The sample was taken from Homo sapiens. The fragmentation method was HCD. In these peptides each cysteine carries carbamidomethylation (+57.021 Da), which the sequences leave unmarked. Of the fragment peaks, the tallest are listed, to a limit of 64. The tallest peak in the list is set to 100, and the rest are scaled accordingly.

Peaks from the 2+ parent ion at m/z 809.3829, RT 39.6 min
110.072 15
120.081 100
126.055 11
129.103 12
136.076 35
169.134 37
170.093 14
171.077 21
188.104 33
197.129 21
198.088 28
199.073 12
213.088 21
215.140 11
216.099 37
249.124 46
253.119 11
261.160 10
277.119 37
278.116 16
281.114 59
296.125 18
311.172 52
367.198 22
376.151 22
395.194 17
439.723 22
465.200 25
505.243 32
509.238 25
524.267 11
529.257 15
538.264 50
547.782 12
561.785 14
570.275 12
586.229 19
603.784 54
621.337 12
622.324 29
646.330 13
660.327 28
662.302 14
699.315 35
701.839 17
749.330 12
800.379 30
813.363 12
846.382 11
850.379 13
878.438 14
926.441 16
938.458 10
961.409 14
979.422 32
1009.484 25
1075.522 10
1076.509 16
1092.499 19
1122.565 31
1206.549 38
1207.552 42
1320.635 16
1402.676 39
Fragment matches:
mz,ion
110.072,immonium H
120.081,immonium F
169.134,internal PV-CO
188.104,a2
197.129,internal PV
198.088,b2-H2O
199.073,b2-NH3
216.099,b2
261.160,internal IF
281.114,y2
296.125,b3-NH3
311.172,internal PVN
395.194,b4-NH3
509.238,b5-NH3
529.257,internal HMIF
538.264,b10-H2O^2
603.784,y10^2
621.337,b6-H2O
622.324,b6-NH3
660.327,b12-H2O^2
662.302,y5
701.839,y12^2
749.330,y6
800.379,precursor-H2O^2
850.379,y7
938.458,b9-H2O
961.409,y8-H2O
979.422,y8
1075.522,b10-H2O
1076.509,b10-NH3
1092.499,y9
1206.549,y10
1207.552,b11-NH3
1320.635,b12-NH3
1402.676,y12
Sequence: QSPVNIETSHMIFD
Probability correct: 99%
Alternative assignments: none
Molecular formula: C70H108N18O24S
Explained intensity: 62%
Backbone bonds with an ion: 8 of 13
Protein: Carbonic anhydrase-related protein 10 (CA10, Q9NS85)
Measured neutral mass: 1616.751 Da